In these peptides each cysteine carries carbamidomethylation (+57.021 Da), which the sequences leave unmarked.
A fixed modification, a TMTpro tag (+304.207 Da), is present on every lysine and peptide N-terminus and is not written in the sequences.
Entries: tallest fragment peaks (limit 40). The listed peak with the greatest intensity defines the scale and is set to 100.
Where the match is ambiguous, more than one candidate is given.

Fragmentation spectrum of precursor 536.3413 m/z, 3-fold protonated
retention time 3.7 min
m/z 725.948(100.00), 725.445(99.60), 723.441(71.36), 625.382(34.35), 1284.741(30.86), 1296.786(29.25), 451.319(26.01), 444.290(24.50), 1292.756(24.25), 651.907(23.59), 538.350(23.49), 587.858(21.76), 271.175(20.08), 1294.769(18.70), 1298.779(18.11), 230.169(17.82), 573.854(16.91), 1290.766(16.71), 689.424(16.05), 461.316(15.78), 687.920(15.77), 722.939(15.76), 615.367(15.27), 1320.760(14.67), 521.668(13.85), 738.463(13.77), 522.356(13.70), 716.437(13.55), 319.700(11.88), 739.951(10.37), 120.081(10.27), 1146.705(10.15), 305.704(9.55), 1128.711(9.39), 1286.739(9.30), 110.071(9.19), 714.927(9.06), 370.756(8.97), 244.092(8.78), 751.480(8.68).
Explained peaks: 271.175 (b2-NH3++) | 319.700 (b3-NH3++) | 451.319 (y1) | 461.316 (b1) | 538.350 (y2) | 573.854 (y8++) | 625.382 (y3) | 751.480 (b4-NH3) | 1146.705 (y8)
Match: RPPILTSSK
Posterior probability: 99%
Modifications: only the fixed ones | Calculated monoisotopic mass: 1606.0063 Da | Precursor error: -2.6 ppm | Bonds covered: 4 of 8 | Order taken from the database: P2-T6

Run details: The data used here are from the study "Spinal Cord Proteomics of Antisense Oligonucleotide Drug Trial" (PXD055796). In terms of species, the sample is from Homo sapiens. Proteolytic enzyme: trypsin. The measurements used Orbitrap Astral as the mass spectrometer and HCD for fragmentation.